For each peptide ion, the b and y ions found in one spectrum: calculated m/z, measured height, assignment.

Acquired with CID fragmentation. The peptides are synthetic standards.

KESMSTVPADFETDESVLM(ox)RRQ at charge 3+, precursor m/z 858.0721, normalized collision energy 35
'258.145','15' <b2>
'282.128','2' <b5 2+>
'303.178','3' <y2>
'345.177','12' <b3>
'360.203','1' <y5 2+>
'382.186','3' <b7 2+>
'409.737','3' <y6 2+>
'453.253','21' <y7 2+>
'459.279','11' <y3>
'466.231','6' <b9 2+>
'476.217','23' <b4>
'517.774','91' <y8 2+>
'523.745','4' <b10 2+>
'563.249','20' <b5>
'575.288','7' <y9 2+>
'597.279','7' <b11 2+>
'625.812','32' <y10 2+>
'664.297','19' <b6>
'712.324','7' <b13 2+>
'719.398','24' <y5>
'763.365','381' <b7>
'763.867','381' <y12 2+>
'769.838','8' <b14 2+>
'818.466','40' <y6>
'821.380','42' <y13 2+>
'860.418','3' <b8>
'905.425','1000' <y15 2+>
'905.499','1000' <y7>
'927.409','5' <b17 2+>
'931.455','5' <b9>
'954.960','190' <y16 2+>
'983.951','8' <b18 2+>
'1005.483','233' <y17 2+>
'1034.541','49' <y8>
'1046.482','62' <b10>
'1049.000','360' <y18 2+>
'1057.469','8' <b19 2+>
'1114.520','128' <y19 2+>
'1135.519','17' <b20 2+>
'1149.568','106' <y9>
'1158.036','708' <y20 2+>
'1193.551','14' <b11>
'1213.570','182' <b21 2+>
'1222.557','447' <y21 2+>
'1250.616','4' <y10>
'1322.593','12' <b12>
'1379.658','4' <y11>
'1423.641','4' <b13>
'1526.727','5' <y12>
'1538.668','30' <b14>
'1667.710','9' <b15>
'1853.811','1' <b17>

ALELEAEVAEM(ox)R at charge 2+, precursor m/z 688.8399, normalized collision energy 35
'185.128','1' <b2>
'314.171','144' <b3>
'322.154','166' <y2>
'375.676','2' <y6 2+>
'411.195','7' <y7 2+>
'427.255','99' <b4>
'451.197','805' <y3>
'475.716','2' <y8 2+>
'522.234','1000' <y4>
'532.258','26' <y9 2+>
'556.298','263' <b5>
'596.779','157' <y10 2+>
'621.302','489' <y5>
'627.335','268' <b6>
'653.321','42' <y11 2+>
'750.345','460' <y6>
'756.377','358' <b7>
'821.382','649' <y7>
'855.446','662' <b8>
'926.483','616' <b9>
'950.425','405' <y8>
'1055.526','119' <b10>
'1063.509','225' <y9>
'1192.551','60' <y10>
'1202.561','64' <b11>

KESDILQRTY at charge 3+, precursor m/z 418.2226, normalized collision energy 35
'173.092','5' <b3 2+>
'182.081','155' <y1>
'220.119','3' <y3 2+>
'258.145','3' <b2>
'283.129','42' <y2>
'284.148','148' <y4 2+>
'287.148','40' <b5 2+>
'340.690','311' <y5 2+>
'343.690','407' <b6 2+>
'345.177','22' <b3>
'397.232','49' <y6 2+>
'407.719','103' <b7 2+>
'439.230','190' <y3>
'454.745','9' <y7 2+>
'460.204','106' <b4>
'485.769','104' <b8 2+>
'498.261','7' <y8 2+>
'536.293','358' <b9 2+>
'562.783','8' <y9 2+>
'567.289','1000' <y4>
'573.288','967' <b5>
'680.373','91' <y5>
'686.372','81' <b6>
'908.484','1' <y7>

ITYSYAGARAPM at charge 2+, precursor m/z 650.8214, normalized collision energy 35
'215.139','25' <b2>
'247.111','423' <y2>
'318.148','199' <y3>
'337.176','3' <y7 2+>
'378.202','10' <b3>
'418.708','12' <y8 2+>
'462.224','4' <y9 2+>
'465.234','46' <b4>
'474.249','289' <y4>
'492.251','25' <b9 2+>
'527.769','80' <b10 2+>
'543.755','270' <y10 2+>
'545.286','155' <y5>
'576.296','146' <b11 2+>
'594.279','124' <y11 2+>
'602.308','666' <y6>
'628.298','121' <b5>
'673.345','628' <y7>
'699.335','181' <b6>
'756.356','32' <b7>
'827.393','79' <b8>
'836.408','183' <y8>
'923.440','178' <y9>
'983.495','458' <b9>
'1054.532','1000' <b10>
'1086.504','163' <y10>
'1151.584','8' <b11>
'1187.551','14' <y11>

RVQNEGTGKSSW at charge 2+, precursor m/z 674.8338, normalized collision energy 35
'205.097','75' <y1>
'256.177','26' <b2>
'292.129','68' <y2>
'333.166','3' <y6 2+>
'342.675','42' <b6 2+>
'379.161','18' <y3>
'384.235','96' <b3>
'393.199','6' <b7 2+>
'421.709','28' <b8 2+>
'483.220','28' <y9 2+>
'485.757','40' <b9 2+>
'498.278','121' <b4>
'507.256','59' <y4>
'529.273','480' <b10 2+>
'547.249','10' <y10 2+>
'564.278','354' <y5>
'572.789','391' <b11 2+>
'596.783','73' <y11 2+>
'627.321','313' <b5>
'665.325','1000' <y6>
'684.342','52' <b6>
'722.347','96' <y7>
'785.390','266' <b7>
'842.411','255' <b8>
'851.389','17' <y8>
'965.432','59' <y9>
'970.506','297' <b9>
'1057.538','73' <b10>
'1093.491','24' <y10>
'1144.571','16' <b11>
'1192.559','4' <y11>

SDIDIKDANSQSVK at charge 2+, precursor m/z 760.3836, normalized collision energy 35
'246.181','11' <y2>
'316.150','50' <b3>
'333.213','54' <y3>
'367.196','8' <y7 2+>
'394.195','2' <b7 2+>
'431.177','353' <b4>
'461.272','29' <y4>
'488.757','110' <y9 2+>
'530.251','11' <b10 2+>
'544.261','172' <b5>
'545.299','498' <y10 2+>
'548.304','76' <y5>
'594.281','26' <b11 2+>
'602.812','195' <y11 2+>
'637.797','25' <b12 2+>
'659.354','1000' <y12 2+>
'662.347','113' <y6>
'672.356','15' <b6>
'687.331','6' <b13 2+>
'716.868','42' <y13 2+>
'733.384','287' <y7>
'787.383','104' <b7>
'848.411','886' <y8>
'858.420','53' <b8>
'972.463','42' <b9>
'976.506','798' <y9>
'1059.495','19' <b10>
'1089.590','222' <y10>
'1187.554','43' <b11>
'1204.617','98' <y11>
'1274.586','19' <b12>
'1317.701','6' <y12>
'1373.654','46' <b13>

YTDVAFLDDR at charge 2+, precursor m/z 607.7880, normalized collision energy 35
'175.119','25' <y1>
'265.118','138' <b2>
'290.146','125' <y2>
'333.166','5' <y5 2+>
'368.685','7' <y6 2+>
'380.145','216' <b3>
'405.173','210' <y3>
'418.219','12' <y7 2+>
'475.733','24' <y8 2+>
'479.214','310' <b4>
'518.257','349' <y4>
'526.256','93' <y9 2+>
'550.251','385' <b5>
'665.325','795' <y5>
'697.319','177' <b6>
'736.362','1000' <y6>
'810.403','162' <b7>
'835.431','175' <y7>
'925.430','99' <b8>
'950.458','604' <y8>
'1040.457','35' <b9>
'1051.505','51' <y9>

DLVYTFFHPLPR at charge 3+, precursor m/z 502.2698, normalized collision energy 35
'175.119','25' <y1>
'193.132','1' <y3 2+>
'229.118','316' <b2>
'241.658','5' <y4 2+>
'272.172','9' <y2>
'310.187','46' <y5 2+>
'328.187','208' <b3>
'383.722','34' <y6 2+>
'385.256','8' <y3>
'457.256','86' <y7 2+>
'482.309','54' <y4>
'491.250','71' <b4>
'507.780','163' <y8 2+>
'512.250','11' <b8 2+>
'589.311','1000' <y9 2+>
'592.298','22' <b5>
'617.319','22' <b10 2+>
'619.367','14' <y5>
'638.846','932' <y10 2+>
'665.845','8' <b11 2+>
'695.388','4' <y11 2+>
'739.366','7' <b6>
'766.436','3' <y6>
'886.435','3' <b7>
'913.504','1' <y7>
'1014.552','1' <y8>
'1023.493','1' <b8>

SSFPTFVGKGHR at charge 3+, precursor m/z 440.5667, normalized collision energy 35
'156.593','1' <y2 2+>
'175.071','94' <b2>
'175.119','94' <y1>
'185.103','5' <y3 2+>
'249.151','3' <y4 2+>
'312.178','3' <y2>
'322.140','30' <b3>
'327.196','6' <y6 2+>
'369.199','9' <y3>
'400.730','6' <y7 2+>
'419.193','6' <b4>
'451.254','16' <y8 2+>
'497.294','3' <y4>
'499.780','681' <y9 2+>
'504.761','4' <b10 2+>
'520.240','5' <b5>
'554.316','25' <y5>
'573.291','1000' <b11 2+>
'573.314','1000' <y10 2+>
'616.830','49' <y11 2+>
'653.384','3' <y6>
'667.309','9' <b6>
'766.377','27' <b7>
'800.453','1' <y7>
'901.500','1' <y8>
'951.493','1' <b9>
'1008.515','1' <b10>

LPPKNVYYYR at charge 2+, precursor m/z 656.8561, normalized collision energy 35
'211.144','35' <b2>
'308.197','2' <b3>
'325.205','5' <b6 2+>
'338.182','26' <y2>
'382.192','18' <y5 2+>
'436.292','21' <b4>
'439.214','12' <y6 2+>
'488.269','5' <b8 2+>
'501.246','28' <y3>
'503.261','22' <y7 2+>
'550.335','9' <b5>
'551.788','156' <y8 2+>
'600.314','1000' <y9 2+>
'649.403','51' <b6>
'664.309','52' <y4>
'763.377','36' <y5>
'812.466','18' <b7>
'877.420','147' <y6>
'975.530','11' <b8>
'1005.515','44' <y7>
'1102.568','461' <y8>
'1138.593','17' <b9>
'1199.621','6' <y9>

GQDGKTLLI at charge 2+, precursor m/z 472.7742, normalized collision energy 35
'132.102','1' <y1>
'186.087','312' <b2>
'245.186','228' <y2>
'294.143','1' <b6 2+>
'294.210','1' <y5 2+>
'301.114','172' <b3>
'350.685','42' <b7 2+>
'358.136','71' <b4>
'358.270','71' <y3>
'380.234','15' <y7 2+>
'407.227','802' <b8 2+>
'444.263','86' <y8 2+>
'459.318','56' <y4>
'486.231','97' <b5>
'587.278','64' <b6>
'587.413','64' <y5>
'644.434','242' <y6>
'700.362','348' <b7>
'759.461','969' <y7>
'813.446','1000' <b8>